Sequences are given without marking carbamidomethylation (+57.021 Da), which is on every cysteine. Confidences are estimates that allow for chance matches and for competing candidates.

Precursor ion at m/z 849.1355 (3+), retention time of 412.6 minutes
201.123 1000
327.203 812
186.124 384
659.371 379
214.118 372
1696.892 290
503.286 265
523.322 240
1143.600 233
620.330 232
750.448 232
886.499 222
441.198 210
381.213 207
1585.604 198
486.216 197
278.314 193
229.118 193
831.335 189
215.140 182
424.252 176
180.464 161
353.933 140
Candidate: NVLPVNLVPDDLIEQVQGVLQDK
Confidence: highly likely
Modified residues: none; Formula: C113H189N29O37; Monoisotopic mass: 2544.3799 Da; Matched intensity: 75%; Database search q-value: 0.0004; Source protein: UBR-type domain-containing protein (TRIADDRAFT_58408, B3S209); Location: 156-178
Peak assignments:
201.123 1000 int DL-CO
327.203 812 b3+
186.124 384 a2+
659.371 379 y6+
214.118 372 b2+
1696.892 290 y15+
503.286 265 y4+
523.322 240 b5+
1143.600 233 y10+
620.330 232 ?
750.448 232 b7+
886.499 222 y8+
441.198 210 int PDDL
381.213 207 ?
1585.604 198 ?
486.216 197 ?
278.314 193 ?
229.118 193 int DL
831.335 189 ?
215.140 182 ?
424.252 176 b4+
180.464 161 ?
353.933 140 ?

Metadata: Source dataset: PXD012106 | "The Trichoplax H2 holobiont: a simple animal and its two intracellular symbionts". Organism(s): Trichoplax sp. H2. The sample: material: whole animals. Protein cleavage by trypsin. Which instrument and fragmentation? Q Exactive and HCD.